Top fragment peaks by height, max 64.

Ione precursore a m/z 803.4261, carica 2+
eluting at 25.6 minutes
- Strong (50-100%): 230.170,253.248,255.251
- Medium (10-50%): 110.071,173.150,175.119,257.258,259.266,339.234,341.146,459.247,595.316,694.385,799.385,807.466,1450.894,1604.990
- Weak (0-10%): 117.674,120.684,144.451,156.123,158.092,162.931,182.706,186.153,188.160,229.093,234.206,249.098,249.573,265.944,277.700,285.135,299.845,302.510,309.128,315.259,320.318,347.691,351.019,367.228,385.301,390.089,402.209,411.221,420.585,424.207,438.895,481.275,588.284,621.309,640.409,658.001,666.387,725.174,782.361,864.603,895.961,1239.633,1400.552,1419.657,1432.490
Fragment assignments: 110.07 immonium H; 158.09 y1-NH3; 175.12 y1; 230.17 cleaved tag; 339.23 a1; 341.15 int. PNE; 367.23 b1; 459.25 y3; 481.28 b2; 588.28 y4; 595.32 b3; 666.39 a4; 694.39 b4; 782.36 y6-NH3; 799.39 y6; 807.47 b5; 1239.63 y10
Candidate sequences:
1) [TMT6plex]-HNNVIPNEHFR (very high)
Mods: a TMT 6/10/11-plex tag on the N-terminus | Molecular formula: C68[13C]4H109N22[15N]O19 | Error: +0.1 ppm | Matched intensity: 38% | Bonds covered: 8 of 10 | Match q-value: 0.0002 | Neutral mass: 1604.838 Da

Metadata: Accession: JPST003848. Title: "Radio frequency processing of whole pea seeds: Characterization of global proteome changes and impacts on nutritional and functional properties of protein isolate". Species of origin: Lathyrus oleraceus subsp. oleraceus. Sample details: material: seed protein isolate. Protease for the digest: trypsin. The measurements were made on Q Exactive.